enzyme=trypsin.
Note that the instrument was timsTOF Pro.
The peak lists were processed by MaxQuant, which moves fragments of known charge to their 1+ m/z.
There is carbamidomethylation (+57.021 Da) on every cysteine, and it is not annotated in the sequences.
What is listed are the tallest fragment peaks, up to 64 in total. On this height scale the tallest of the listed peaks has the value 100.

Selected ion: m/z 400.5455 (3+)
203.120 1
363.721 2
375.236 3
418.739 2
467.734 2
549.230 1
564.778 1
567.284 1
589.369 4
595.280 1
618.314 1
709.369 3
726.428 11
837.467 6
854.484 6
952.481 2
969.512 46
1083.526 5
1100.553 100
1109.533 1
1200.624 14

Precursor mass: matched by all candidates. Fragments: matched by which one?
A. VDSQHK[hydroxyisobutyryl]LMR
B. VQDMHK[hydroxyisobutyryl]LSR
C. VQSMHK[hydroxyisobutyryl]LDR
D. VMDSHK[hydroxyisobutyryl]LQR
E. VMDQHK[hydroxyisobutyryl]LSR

VMDQHK[hydroxyisobutyryl]LSR, candidate E. For the b and y ions, the match counts are 1 for A, 5 for B, 1 for C, 3 for D and 7 for E.

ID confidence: probable, 90%
Identified fragments: y_3 = 375.236; y_4 = 589.369; y_5 = 726.428; y_5++ = 363.721; y_6 = 854.484; y_7 = 969.512; y_8 = 1100.553; y_6-NH3 = 837.467; y_6-H2O++ = 418.739; y_7-NH3 = 952.481; y_8-NH3 = 1083.526; a_2 = 203.120